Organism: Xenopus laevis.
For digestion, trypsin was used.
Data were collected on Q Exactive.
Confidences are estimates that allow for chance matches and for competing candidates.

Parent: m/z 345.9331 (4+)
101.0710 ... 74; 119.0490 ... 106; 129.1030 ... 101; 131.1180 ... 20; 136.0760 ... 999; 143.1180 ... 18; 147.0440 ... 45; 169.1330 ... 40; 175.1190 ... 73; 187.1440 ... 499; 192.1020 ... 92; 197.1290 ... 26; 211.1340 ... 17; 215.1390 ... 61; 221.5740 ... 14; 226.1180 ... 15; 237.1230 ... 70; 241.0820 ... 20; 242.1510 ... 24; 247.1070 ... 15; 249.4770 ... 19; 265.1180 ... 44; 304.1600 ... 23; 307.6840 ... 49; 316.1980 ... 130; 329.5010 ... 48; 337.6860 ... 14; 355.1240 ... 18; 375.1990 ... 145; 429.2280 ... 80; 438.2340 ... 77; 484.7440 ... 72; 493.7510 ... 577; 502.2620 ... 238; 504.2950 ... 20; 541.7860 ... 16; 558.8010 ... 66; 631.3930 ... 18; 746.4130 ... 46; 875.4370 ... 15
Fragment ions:
175.1190: y1+
304.1600: y2+
375.1990: y3+
631.3930: y5+
316.1980: y5++
211.1340: y5+++
746.4130: y6+
249.4770: y6+++
438.2340: y7++
502.2620: y8++
558.8010: y9++
265.1180: b2+
307.6840: y5-NH3++
429.2280: y7-H2O++
493.7510: y8-NH3++
247.1070: b2-H2O+
237.1230: a2+
187.1440: internal TI-CO
197.1290: internal TI-H2O
215.1390: internal TI
242.1510: internal IQ
101.0710: imm. Q
136.0760: imm. Y
Interpretation: YTIQEDKKAER (confidence 0.99)
Monoisotopic mass: 1379.7045 Da; Precursor mass error: -0.9 ppm; Bonds covered: 8 of 10; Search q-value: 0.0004; Observed mass: 1379.703 Da; Order not fixed by the main ion series: Y1-T2